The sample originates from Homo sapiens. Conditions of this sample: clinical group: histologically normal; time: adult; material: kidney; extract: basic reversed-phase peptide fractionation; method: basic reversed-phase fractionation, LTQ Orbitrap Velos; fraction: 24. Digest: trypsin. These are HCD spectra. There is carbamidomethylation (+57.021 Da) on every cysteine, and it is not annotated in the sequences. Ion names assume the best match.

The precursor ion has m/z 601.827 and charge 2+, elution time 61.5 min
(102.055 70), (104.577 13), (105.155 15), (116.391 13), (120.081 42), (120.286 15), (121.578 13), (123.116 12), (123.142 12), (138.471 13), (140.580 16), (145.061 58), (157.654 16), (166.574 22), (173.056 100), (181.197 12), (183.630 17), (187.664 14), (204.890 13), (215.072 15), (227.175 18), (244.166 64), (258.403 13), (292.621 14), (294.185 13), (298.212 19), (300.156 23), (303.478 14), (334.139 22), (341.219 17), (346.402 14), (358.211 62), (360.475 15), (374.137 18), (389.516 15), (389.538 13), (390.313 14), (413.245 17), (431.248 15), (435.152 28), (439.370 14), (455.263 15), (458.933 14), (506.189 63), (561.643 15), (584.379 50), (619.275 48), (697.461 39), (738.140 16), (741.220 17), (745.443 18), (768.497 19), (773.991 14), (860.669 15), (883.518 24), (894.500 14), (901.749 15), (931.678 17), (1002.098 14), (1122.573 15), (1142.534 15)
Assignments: 244.166 y(2), 358.211 y(3), 584.379 y(5), 697.461 y(6), 768.497 y(7), 883.518 y(8), 173.056 b(1), 435.152 b(3), 506.189 b(4), 619.275 b(5), 145.061 a(1), 227.175 int IL, 298.212 int AIL, 300.156 int DAI, 334.139 int FDA, 341.219 int LIN, 102.055 E immonium, 120.081 F immonium
Rank 1: [+43.0058]-EFDAILINPK, probability 99%
PTMs: carbamylation on the N-terminus
Calculated monoisotopic mass: 1201.6343 Da
Explained intensity: 55%
Protein match: Guanine deaminase (GDA, Q9Y2T3)
Order not shown by the fragments: P9-K10